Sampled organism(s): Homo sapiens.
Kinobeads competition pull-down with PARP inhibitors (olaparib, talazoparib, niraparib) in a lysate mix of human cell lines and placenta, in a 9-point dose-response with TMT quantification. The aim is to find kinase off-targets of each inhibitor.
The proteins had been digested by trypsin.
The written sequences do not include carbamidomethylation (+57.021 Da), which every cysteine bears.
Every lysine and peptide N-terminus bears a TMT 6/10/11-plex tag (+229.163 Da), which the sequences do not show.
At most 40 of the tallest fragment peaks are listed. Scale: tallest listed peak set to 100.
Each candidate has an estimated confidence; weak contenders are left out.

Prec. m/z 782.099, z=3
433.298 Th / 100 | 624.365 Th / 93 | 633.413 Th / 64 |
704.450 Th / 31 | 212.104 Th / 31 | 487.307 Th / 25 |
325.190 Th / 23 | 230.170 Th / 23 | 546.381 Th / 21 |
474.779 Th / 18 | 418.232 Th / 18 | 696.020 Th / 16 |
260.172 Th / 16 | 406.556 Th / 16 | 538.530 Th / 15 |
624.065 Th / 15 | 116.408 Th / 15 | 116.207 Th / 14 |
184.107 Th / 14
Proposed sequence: LSGHPNIVQFCSAASIGK (prob. 90%)
Formula: C98[13C]8H172N26[15N]2O29S
Calculated monoisotopic mass: 2343.2775 Da
Matched intensity: 77%
Bond coverage: 8 of 17
Species: Homo sapiens
Measured neutral mass: 2343.275 Da
Ion assignments: y2 (433.30), y3 (546.38), y4 (633.41), y5 (704.45), b3 (487.31), b4 (624.37), b6 2+ (418.23), b7 2+ (474.78), internal-PN-CO (184.11), internal-PN (212.10), tag ion (230.17)